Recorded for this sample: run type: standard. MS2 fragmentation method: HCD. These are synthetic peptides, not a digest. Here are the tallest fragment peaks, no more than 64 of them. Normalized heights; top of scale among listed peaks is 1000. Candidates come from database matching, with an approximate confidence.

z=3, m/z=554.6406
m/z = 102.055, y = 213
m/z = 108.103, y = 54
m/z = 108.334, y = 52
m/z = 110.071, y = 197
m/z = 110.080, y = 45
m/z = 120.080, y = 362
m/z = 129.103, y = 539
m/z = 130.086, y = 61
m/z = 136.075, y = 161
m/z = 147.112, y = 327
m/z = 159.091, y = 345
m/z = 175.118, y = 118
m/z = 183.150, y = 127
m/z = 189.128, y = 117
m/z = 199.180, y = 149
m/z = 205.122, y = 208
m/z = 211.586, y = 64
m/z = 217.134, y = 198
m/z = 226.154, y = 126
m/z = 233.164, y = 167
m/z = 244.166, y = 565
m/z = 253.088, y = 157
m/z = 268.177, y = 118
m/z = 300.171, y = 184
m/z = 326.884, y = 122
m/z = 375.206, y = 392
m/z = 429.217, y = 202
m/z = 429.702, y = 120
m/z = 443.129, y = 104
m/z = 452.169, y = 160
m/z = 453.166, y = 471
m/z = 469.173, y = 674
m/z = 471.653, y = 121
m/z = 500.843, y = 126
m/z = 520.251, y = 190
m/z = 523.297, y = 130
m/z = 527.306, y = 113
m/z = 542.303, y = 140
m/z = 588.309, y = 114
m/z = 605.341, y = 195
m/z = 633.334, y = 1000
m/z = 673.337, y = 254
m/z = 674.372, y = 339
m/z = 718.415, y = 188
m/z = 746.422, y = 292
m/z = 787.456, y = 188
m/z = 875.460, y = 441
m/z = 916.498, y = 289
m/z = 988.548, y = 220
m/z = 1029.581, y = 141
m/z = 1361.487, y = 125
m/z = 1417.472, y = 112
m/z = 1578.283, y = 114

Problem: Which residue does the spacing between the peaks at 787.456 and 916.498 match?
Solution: Difference 129.042, in line with glutamate (E) (residue mass 129.043).

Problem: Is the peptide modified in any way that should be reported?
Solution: No, none.

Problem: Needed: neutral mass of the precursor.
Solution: 1660.900 Da, the result of (m/z minus 1.00728) times 3.

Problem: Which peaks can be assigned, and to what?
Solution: 102.055 E immonium, 120.080 F immonium, 129.103 y1-H2O, 130.086 y1-NH3, 147.112 y1, 159.091 W immonium, 226.154 y2-H2O, 244.166 y2, 300.171 internal LW, 375.206 y3, 429.217 internal ELW, 520.251 b4, 605.341 a5, 633.334 b5, 674.372 y5, 746.422 b6, 787.456 y6, 875.460 b7, 916.498 y7, 988.548 b8, 1029.581 y8

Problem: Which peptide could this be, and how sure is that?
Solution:
- REFSLIELWLMPK, probability 99%

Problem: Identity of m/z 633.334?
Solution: m/z 633.334 represents b5, namely the first 5 residues (REFSL), charge 1+.

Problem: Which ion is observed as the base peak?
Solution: Ion b5 is the peak at m/z 633.334: the first 5 residues (REFSL), charge 1+.